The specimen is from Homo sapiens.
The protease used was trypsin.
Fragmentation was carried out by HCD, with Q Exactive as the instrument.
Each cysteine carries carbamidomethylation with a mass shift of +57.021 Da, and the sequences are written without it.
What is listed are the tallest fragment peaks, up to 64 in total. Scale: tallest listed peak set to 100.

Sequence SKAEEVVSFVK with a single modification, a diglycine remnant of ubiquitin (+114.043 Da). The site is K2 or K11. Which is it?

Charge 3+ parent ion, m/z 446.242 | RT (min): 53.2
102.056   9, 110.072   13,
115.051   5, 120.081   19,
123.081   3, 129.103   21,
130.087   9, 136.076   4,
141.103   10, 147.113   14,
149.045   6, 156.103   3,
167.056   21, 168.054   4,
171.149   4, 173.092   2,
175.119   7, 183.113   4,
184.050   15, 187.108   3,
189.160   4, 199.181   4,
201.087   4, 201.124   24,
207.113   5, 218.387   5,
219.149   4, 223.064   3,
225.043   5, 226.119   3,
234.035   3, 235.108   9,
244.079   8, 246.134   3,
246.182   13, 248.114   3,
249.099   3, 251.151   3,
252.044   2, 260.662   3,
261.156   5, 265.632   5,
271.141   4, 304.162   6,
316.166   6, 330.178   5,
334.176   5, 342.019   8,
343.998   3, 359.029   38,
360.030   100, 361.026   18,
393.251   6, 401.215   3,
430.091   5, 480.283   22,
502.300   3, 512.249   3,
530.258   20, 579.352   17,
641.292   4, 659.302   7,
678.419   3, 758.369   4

Fits K2, not K11: y4 at 480.283, b4 at 530.258 and y5 at 579.352. The site is K2, and the peptide is written SK(gg)AEEVVSFVK.

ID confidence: 0.99
Marked peaks:
mz,ion
102.06,imm E
120.08,imm F
129.10,y1-H2O
130.09,y1-NH3
147.11,y1
246.18,y2
265.63,b4^2
316.17,VSF-H2O internal
330.18,b2
334.18,VSF internal
393.25,y3
401.22,b3
480.28,y4
512.25,b4-H2O
530.26,b4
579.35,y5
641.29,b5-H2O
659.30,b5
678.42,y6
758.37,b6